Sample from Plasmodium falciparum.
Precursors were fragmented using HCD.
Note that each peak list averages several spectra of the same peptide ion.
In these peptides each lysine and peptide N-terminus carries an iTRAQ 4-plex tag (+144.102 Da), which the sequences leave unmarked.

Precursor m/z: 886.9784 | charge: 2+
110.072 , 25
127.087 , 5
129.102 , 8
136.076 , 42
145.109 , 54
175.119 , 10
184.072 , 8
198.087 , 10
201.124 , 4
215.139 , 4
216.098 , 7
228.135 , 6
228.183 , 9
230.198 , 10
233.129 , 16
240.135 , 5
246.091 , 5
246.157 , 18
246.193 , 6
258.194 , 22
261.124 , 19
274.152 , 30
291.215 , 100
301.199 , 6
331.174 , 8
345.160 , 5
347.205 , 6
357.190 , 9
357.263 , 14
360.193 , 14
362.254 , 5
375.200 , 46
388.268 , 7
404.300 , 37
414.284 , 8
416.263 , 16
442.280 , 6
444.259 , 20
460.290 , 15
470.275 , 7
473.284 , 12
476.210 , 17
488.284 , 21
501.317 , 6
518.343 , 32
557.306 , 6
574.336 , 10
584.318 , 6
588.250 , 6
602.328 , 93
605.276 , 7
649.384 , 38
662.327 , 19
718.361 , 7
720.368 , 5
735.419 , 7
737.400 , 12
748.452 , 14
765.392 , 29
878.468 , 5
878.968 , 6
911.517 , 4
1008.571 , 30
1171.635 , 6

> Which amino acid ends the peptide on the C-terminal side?
Residue: lysine (K).

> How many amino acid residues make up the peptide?
Peptide length = 12 residues.

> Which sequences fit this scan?
ETINYPYVMNIK, very high, 99%

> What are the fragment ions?
imm. Y = 136.076; tag ion = 145.109; TI internal = 215.139; IN internal = 228.135; YP-CO internal = 233.129; MN internal = 246.091; a1+ = 246.157; YP internal = 261.124; b1+ = 274.152; y1+ = 291.215; VMN internal = 345.160; a2+ = 347.205; b2-H2O+ = 357.190; PYV internal = 360.193; b2+ = 375.200; y2+ = 404.300; a3+ = 460.290; b3-H2O+ = 470.275; b3+ = 488.284; y3-NH3+ = 501.317; y3+ = 518.343; a4+ = 574.336; b4-H2O+ = 584.318; b4+ = 602.328; PYVMN internal = 605.276; y4+ = 649.384; PYVMNI internal = 718.361; a5+ = 737.400; y5+ = 748.452; b5+ = 765.392; p-NH3++ = 878.468; p-NH3++ isotope = 878.968; y6+ = 911.517; y7+ = 1008.571; y8+ = 1171.635

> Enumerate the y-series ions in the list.
y1, y2, y3, y4, y5, y6, y7 and y8.

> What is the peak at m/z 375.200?
Ion b2+ is the peak at m/z 375.200: the first 2 residues (ET), charge 1+.